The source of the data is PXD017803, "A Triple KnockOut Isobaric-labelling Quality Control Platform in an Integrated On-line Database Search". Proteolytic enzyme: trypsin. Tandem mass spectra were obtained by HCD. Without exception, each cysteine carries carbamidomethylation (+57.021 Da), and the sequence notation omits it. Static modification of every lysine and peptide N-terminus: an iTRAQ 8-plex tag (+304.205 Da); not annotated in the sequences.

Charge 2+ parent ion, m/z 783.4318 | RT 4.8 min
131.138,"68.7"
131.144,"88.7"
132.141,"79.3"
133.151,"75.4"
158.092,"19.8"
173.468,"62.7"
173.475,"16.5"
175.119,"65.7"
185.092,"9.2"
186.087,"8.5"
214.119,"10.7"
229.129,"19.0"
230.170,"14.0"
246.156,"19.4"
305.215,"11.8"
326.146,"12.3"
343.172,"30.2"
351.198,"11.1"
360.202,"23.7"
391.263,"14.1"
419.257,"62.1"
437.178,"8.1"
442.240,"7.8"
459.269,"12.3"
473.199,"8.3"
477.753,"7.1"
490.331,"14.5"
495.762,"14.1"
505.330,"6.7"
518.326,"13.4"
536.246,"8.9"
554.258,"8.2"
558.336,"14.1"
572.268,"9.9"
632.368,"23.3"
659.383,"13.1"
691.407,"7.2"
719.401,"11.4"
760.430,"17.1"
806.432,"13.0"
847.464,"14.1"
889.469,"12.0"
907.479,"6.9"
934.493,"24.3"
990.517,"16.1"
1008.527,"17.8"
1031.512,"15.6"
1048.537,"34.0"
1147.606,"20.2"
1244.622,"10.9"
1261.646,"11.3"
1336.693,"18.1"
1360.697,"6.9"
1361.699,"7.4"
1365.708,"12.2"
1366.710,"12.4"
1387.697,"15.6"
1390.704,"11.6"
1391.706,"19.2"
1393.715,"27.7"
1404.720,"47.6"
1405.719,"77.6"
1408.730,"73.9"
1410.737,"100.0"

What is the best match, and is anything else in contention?
NVNSSTTVVNAR
Assignment confidence: 99%

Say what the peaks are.
158.09: y1-17 | 175.12: y1 | 229.13: y2-17 | 246.16: y2 | 305.22: intact tag | 343.17: y3-17 | 360.20: y3 | 391.26: a1 | 419.26: b1 | 442.24: y4-17 | 459.27: y4 | 490.33: a2 | 518.33: b2 | 558.34: y5 | 632.37: b3 | 659.38: y6 | 691.41: a4 | 719.40: b4 | 760.43: y7 | 806.43: b5 | 847.46: y8 | 889.47: b6-18 | 907.48: b6 | 934.49: y9 | 990.52: b7-18 | 1008.53: b7 | 1031.51: y10-17 | 1048.54: y10 | 1147.61: y11

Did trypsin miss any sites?
Missed sites: 0.

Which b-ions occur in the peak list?
b1, b2, b3, b4, b5, b6 and b7.

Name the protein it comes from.
Ras-like protein 2 (RAS2, P01120), residues 221 to 232.

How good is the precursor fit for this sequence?
The theoretical m/z is 783.4311, which gives an error of +0.9 ppm.